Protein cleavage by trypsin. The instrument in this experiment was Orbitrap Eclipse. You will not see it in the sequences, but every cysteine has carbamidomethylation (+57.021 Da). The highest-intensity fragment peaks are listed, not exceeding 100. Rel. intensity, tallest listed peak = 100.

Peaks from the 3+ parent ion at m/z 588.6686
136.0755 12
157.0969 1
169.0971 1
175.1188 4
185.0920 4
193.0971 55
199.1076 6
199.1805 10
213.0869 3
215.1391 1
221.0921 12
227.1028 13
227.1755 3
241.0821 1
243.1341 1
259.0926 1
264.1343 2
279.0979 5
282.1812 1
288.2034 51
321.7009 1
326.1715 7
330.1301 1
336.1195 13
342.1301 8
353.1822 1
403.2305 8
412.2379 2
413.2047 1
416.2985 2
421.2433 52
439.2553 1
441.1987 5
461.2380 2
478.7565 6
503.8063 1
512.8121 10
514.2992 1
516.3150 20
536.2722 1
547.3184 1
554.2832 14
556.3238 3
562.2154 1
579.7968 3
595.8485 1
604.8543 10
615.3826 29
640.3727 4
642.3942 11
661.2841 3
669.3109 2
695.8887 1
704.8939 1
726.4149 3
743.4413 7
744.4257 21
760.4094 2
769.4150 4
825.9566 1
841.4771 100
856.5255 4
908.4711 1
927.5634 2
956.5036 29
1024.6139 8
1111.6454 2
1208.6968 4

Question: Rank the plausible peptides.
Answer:
* LLEEAPSPALTPELRK, probability 0.99

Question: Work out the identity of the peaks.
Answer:
y3 +LRK: 416.2985
y5 +PE: 642.3942
y5²⁺: 321.7009
y6 +T: 743.4413
y7 +L: 856.5255
y8 +A: 927.5634
y9 +P: 1024.6139
y9²⁺: 512.8121
y10 +S: 1111.6454
y10²⁺: 556.3238
y11 +P: 1208.6968
y11²⁺: 604.8543
y12²⁺ +A: 640.3727
y13²⁺ +E: 704.8939
y14²⁺ +E: 769.4150
y15²⁺ +L: 825.9566
b2 +LL: 227.1755
b9: 908.4711
y6-NH3: 726.4149
y9-H2O²⁺: 503.8063
y10-H2O²⁺: 547.3184
y11-H2O²⁺: 595.8485
y13-H2O²⁺: 695.8887
y14-H2O²⁺: 760.4094
a2: 199.1805
Likely co-fragmented peptide: GYDPEVIDIR, charge 2, m/z 588.80; its peaks: y1 175.1188, b2 221.0921, y2 288.2034, b3 336.1195, y3 403.2305, y4 516.3150, b5 562.2154, y5 615.3826, b6 661.2841, y6 744.4257, y7 841.4771, y8 956.5036